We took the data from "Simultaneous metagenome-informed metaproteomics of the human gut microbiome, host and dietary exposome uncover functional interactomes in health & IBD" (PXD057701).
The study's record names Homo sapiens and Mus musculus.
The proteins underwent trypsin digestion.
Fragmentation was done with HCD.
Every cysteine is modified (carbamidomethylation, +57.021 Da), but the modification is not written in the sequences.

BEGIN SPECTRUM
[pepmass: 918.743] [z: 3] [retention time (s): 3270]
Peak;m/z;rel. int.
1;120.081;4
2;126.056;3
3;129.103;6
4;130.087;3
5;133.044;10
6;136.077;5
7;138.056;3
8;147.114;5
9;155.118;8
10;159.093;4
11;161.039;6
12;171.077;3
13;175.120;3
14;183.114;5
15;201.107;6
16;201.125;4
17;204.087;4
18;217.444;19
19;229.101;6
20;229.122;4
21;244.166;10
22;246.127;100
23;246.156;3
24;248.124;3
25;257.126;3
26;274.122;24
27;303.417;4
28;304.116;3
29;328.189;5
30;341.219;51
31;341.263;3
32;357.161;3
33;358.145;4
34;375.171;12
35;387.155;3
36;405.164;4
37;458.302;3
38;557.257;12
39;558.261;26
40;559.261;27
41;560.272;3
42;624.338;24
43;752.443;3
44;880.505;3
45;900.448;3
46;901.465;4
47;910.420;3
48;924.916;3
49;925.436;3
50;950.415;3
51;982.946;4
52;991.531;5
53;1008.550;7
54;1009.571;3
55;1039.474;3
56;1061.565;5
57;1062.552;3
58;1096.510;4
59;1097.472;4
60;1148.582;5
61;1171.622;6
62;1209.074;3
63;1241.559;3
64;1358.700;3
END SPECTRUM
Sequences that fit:
1. CITSTDIDDDM(+15.99)NWYQQKPGEPPK (very high, 98%)
Modified residues: oxidation on M11
Precursor neutral mass: 2753.207 Da
Order taken from the database: C1-I2, S4-D8, D9-W13, P18-E20
Explained peaks:
a2	246.127
y3	341.219
y6	624.338
b2	274.122
b3	375.171
a1	133.044
y2	244.166
y9	1008.550
y1-H2O	129.103
y10	1171.622
Imm-Y	136.077
y1	147.114
y9-NH3	991.531
Imm-W	159.093
internal TSTD	405.164
b3-H2O	357.161
y7	752.443
internal STD	304.116
y15 2+	924.916
y1-NH3	130.087
internal QQ	257.126